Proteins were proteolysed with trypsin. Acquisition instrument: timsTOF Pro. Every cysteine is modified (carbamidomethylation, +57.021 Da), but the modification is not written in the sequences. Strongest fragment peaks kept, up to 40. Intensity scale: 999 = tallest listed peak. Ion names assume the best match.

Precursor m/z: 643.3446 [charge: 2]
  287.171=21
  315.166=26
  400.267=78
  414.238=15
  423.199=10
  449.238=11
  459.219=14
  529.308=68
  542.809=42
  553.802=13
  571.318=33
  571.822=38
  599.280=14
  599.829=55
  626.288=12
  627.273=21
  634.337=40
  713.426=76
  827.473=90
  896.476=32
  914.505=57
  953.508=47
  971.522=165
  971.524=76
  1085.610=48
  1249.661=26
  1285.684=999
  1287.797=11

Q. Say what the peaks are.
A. {"y3": 400.267, "y4": 529.308, "y6": 713.426, "y7": 827.473, "y7++": 414.238, "y8": 914.505, "y9": 971.524, "y10++": 542.809, "y11++": 571.318, "y12++": 599.829, "b4": 315.166, "b6": 459.219, "y8-NH3++": 449.238, "y9-H2O": 953.508, "b8-H2O": 626.288, "b8-NH3": 627.273, "a4": 287.171, "precursor-H2O++": 634.337, "precursor": 1285.684, "y11++ isotope": 571.822}

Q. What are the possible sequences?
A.
1) SGGLGSNALEKPR: 99%

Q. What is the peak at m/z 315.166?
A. The identity of the m/z 315.166 peak is b4: the first 4 residues (SGGL), charge 1+.